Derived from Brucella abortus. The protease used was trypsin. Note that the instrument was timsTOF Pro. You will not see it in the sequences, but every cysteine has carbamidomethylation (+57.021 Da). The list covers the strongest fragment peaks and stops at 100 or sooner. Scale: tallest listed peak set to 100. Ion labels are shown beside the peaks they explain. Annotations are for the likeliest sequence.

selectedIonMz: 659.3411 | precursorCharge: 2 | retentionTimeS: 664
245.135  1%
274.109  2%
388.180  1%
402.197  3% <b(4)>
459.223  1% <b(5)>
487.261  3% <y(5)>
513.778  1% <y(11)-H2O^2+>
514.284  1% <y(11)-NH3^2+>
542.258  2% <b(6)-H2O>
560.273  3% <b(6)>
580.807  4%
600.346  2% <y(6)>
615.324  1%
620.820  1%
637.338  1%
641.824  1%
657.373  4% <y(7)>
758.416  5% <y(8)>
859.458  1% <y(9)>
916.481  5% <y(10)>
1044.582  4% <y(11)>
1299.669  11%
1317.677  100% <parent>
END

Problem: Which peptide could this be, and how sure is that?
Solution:
* TGDKGTTGLASGPR (confident)

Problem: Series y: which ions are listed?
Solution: y5, y6, y7, y8, y9, y10 and y11.

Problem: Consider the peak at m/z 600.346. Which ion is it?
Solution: Assignment for m/z 600.346: y(6), i.e. the last 6 residues (LASGPR), charge 1+.

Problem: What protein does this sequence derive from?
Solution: Corrinoid adenosyltransferase (BruAb1_1951, Q57AS9), residues 11 to 24.